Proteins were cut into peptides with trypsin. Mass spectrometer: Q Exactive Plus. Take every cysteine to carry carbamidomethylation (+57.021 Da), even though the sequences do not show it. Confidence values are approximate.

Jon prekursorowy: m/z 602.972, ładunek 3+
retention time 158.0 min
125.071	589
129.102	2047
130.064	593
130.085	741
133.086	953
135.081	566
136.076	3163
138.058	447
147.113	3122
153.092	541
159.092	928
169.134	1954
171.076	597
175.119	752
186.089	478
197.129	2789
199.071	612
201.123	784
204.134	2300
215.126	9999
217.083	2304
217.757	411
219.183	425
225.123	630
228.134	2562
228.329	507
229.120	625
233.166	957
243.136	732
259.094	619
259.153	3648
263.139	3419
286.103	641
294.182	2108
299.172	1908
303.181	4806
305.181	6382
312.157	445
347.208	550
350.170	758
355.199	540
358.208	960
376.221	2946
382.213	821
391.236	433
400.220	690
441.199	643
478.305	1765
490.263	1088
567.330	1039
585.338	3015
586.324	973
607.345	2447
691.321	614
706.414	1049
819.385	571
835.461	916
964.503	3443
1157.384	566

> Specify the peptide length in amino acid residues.
Residues: 16.

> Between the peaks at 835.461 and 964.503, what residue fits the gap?
Gap of 129.042 observed, consistent with residue mass 129.043 for glutamate (E).

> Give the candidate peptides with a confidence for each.
EISESTPVEEVEALFK, 99%

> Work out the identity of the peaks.
129.102 y1-H2O | 130.085 y1-NH3 | 147.113 y1 | 204.134 y3(2+) | 225.123 b2-H2O | 243.136 b2 | 294.182 y2 | 312.157 b3-H2O | 441.199 b4-H2O | 478.305 y4 | 607.345 y5 | 706.414 y6 | 835.461 y7 | 964.503 y8